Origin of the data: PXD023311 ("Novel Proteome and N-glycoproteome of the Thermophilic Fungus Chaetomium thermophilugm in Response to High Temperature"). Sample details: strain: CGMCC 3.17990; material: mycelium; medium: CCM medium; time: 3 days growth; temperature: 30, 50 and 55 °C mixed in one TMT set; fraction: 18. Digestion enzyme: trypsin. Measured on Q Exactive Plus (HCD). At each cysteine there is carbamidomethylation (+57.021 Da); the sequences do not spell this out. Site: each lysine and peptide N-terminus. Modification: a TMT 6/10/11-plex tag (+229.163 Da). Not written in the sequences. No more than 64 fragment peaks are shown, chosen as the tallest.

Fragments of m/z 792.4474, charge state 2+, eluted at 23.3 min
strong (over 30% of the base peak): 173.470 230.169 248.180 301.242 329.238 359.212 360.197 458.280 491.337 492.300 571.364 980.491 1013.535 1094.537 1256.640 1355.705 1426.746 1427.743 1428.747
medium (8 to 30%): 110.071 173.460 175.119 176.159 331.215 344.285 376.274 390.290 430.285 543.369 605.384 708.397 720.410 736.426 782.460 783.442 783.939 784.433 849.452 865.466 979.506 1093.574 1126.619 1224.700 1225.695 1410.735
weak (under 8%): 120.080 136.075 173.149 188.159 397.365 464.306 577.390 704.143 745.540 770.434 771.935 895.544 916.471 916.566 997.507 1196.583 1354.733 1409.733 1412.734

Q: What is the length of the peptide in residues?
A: 13 amino acid residues.

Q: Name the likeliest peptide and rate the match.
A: EVLPGGITIDGQR
Probability correct: 0.99

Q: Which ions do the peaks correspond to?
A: intact tag (230.169); y3 (360.197); y10 (1013.535); b3 (571.364); b2 (458.280); b1 (359.212); y12 (1225.695); b10 (1224.700); y11 (1126.619); y1 (175.119); y7-H2O (784.433); p-NH3^2+ (783.939); a2 (430.285); b6 (782.460); p-H2O^2+ (783.442); a1 (331.215); a3 (543.369); b7 (895.544)

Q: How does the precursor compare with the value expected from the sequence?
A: A theoretical m/z of 792.4514 puts the error at -5.0 ppm.